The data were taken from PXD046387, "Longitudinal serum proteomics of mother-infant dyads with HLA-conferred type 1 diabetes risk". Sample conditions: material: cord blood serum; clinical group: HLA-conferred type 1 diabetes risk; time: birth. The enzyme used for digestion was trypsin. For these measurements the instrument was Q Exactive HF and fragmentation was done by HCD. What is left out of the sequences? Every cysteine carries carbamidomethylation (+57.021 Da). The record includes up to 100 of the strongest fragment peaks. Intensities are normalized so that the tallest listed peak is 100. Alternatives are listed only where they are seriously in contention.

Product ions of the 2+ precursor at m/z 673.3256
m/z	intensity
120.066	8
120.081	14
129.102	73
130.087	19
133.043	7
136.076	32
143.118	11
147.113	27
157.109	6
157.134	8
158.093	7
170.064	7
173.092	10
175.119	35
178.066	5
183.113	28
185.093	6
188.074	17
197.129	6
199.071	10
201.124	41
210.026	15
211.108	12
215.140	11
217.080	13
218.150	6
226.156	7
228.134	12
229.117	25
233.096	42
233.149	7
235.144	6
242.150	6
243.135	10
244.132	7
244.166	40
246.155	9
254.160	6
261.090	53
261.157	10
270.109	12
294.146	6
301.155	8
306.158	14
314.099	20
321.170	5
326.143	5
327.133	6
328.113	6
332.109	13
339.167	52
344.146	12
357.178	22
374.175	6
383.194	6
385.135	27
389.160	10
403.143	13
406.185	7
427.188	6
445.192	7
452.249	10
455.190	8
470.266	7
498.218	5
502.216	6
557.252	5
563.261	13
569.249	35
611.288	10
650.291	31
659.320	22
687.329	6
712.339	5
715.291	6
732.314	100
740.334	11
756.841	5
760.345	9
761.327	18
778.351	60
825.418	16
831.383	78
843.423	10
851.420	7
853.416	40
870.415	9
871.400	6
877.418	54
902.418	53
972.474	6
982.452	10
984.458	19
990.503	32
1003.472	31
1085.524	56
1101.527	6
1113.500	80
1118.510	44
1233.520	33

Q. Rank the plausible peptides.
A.
1. MELERPGGNEIT - confident, 99%

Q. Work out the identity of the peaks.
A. 120.066 (y(1)); 215.140 (y(2)-H2O); 233.096 (a(2)); 233.149 (y(2)); 261.090 (b(2)); 374.175 (b(3)); 557.252 (b(10) 2+); 659.320 (b(5)); 687.329 (y(7)); 825.418 (y(8)-H2O); 870.415 (b(8)); 972.474 (y(9)); 984.458 (b(9)); 1113.500 (b(10))

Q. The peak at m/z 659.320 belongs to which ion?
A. m/z 659.320 is assigned as b(5), that is, the first 5 residues (MELER), charge 1+.